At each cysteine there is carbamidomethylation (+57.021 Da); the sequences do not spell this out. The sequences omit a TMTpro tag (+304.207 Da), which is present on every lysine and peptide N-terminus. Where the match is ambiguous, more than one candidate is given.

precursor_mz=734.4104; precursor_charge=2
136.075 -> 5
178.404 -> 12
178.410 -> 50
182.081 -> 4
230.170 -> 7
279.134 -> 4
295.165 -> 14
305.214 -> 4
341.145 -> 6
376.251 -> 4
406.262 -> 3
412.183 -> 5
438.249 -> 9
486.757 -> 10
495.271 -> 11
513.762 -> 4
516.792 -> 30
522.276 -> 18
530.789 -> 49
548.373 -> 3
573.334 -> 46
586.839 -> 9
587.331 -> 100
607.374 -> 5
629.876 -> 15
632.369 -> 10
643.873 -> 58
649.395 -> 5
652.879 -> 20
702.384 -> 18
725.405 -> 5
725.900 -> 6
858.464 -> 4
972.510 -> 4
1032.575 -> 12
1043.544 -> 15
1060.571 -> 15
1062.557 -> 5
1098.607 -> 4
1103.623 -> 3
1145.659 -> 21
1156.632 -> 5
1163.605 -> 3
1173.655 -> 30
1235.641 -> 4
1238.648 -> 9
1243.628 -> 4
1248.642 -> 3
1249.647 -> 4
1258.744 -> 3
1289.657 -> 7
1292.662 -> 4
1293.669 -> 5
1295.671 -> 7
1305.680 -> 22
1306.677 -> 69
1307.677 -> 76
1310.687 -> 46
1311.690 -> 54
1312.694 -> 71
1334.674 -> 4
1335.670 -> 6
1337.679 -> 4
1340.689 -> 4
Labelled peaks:
182.081,y(1) +Y
295.165,y(2) +I
1062.557,y(9)
406.262,b(1) +T
649.395,b(3) +SR
438.249,b(5)^2 +PE
495.271,b(6)^2 +N
1060.571,b(7) +A
530.789,b(7)^2
1173.655,b(8) +I
587.331,b(8)^2
643.873,b(9)^2 +I
632.369,b(3)-NH3
858.464,b(5)-NH3
972.510,b(6)-NH3
486.757,b(6)-NH3^2
1043.544,b(7)-NH3
522.276,b(7)-NH3^2
1156.632,b(8)-NH3
1032.575,a(7)
1145.659,a(8)
725.405,precursor-H2O^2
725.900,precursor-NH3^2
341.145,internal PEN
412.183,internal PENA
136.075,immonium Y
305.214,tag ion
Peptide call: TSRPENAIIY
Assignment confidence: 0.99
Formula: C59[13C]7H107N15[15N]2O20; Monoisotopic mass: 1466.8054 Da; Error: +0.6 ppm; Explained intensity: 40%; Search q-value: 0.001; Protein: Transketolase (TKT, P29401); Termini: one end was not made by the enzyme; Residues whose order the peaks leave open: S2-R3, P4-E5

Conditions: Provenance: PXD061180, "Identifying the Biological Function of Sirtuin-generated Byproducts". Derived from Homo sapiens. Recorded for this sample: strain: HCT116; material: cell lysate; extract: soluble fraction after 48-58 °C heat gradient; multiplexed treatments: water control, O-acetyl-ADP-ribose, ADP-ribose, nicotinamide, NAD, AMP (1 mM each). The protease used was trypsin. Peptides were fragmented with HCD and the spectra were recorded on Orbitrap Fusion Lumos.